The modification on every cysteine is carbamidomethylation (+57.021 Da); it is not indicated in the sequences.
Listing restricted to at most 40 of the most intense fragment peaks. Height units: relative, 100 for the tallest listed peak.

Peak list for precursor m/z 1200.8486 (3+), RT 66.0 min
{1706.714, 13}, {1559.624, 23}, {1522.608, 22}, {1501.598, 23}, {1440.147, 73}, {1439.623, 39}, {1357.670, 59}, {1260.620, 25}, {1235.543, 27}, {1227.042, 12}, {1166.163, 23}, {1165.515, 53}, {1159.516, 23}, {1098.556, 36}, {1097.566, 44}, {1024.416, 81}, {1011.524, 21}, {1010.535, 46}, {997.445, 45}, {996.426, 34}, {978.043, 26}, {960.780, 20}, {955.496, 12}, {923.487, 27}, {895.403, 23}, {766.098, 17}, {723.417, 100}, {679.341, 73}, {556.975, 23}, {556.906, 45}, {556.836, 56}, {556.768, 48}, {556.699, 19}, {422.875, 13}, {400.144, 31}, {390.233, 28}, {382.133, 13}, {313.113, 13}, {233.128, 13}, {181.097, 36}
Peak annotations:
ion	m/z
y4	390.23
y13²⁺	679.34
y7	723.42
y9	923.49
y10	1010.54
y11	1097.57
y24-NH3²⁺	1227.04
y24²⁺	1235.54
y12	1260.62
y13	1357.67
y34-NH3²⁺	1706.71
Shortlist:
- [+43.0058]-QGSGSSQPMEVQEGYGFGSGDDPYSSAEPHVSGVK, 0.60

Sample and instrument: Biological source: Homo sapiens. Digestion of the proteins employed trypsin. Ion dissociation was performed by HCD.